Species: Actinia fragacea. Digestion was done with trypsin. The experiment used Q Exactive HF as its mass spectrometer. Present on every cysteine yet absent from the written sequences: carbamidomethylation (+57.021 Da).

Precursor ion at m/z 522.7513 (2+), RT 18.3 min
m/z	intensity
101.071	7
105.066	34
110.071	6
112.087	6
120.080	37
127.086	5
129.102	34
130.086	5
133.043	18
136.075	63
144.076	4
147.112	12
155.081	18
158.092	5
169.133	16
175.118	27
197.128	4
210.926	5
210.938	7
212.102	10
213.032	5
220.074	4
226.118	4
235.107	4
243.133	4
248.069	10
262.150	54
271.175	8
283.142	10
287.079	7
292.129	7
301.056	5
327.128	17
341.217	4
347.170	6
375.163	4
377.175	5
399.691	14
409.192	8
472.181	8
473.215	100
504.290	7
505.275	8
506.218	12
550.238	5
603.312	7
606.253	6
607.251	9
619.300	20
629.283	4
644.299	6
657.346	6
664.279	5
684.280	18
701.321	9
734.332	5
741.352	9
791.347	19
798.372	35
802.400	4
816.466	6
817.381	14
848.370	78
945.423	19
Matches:
1. VPGGDIEDSR	confident, 99%
Precursor mass error: -0.3 ppm | Intensity explained: 43% | Protein match: T-complex protein 1 subunit gamma (LOC116306122, A0A6P8IY04) | Order not shown by the fragments: none
Ions assigned:
112.087,imm. R-NH3
158.092,y1-NH3
169.133,a2
175.118,y1
197.128,b2
212.102,int PGG
262.150,y2
327.128,int PGGD
377.175,y3
473.215,y9++
506.218,y4
619.300,y5
734.332,y6
791.347,y7
848.370,y8
945.423,y9